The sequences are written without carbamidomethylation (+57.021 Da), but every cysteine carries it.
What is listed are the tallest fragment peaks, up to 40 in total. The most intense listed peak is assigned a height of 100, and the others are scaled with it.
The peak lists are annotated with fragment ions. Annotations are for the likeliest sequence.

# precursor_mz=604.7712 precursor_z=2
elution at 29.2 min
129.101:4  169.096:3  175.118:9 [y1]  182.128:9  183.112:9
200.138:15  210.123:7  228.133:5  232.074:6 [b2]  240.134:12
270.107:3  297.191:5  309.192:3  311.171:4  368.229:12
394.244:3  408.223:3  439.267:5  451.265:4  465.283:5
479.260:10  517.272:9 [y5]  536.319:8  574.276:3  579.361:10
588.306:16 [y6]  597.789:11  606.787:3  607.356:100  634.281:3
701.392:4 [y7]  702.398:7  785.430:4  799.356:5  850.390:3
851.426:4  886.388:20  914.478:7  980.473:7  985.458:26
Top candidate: ACEM[Oxidation]IAGGVER - 0.90
Theoretical neutral mass: 1207.5325 Da | Precursor error: -3.9 ppm | Explained intensity: 12% | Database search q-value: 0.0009 | Protein's organism: Methanococcus maripaludis | Order taken from the database: A1-C2, E3-M4, G7-E10

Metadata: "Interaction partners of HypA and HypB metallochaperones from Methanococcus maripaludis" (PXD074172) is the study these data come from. The biological source of the sample is Methanococcus maripaludis. Recorded for this sample: material: Strep-Tactin affinity-purified protein complexes. For digestion, trypsin was used. What were the spectra measured on? Orbitrap Fusion Lumos.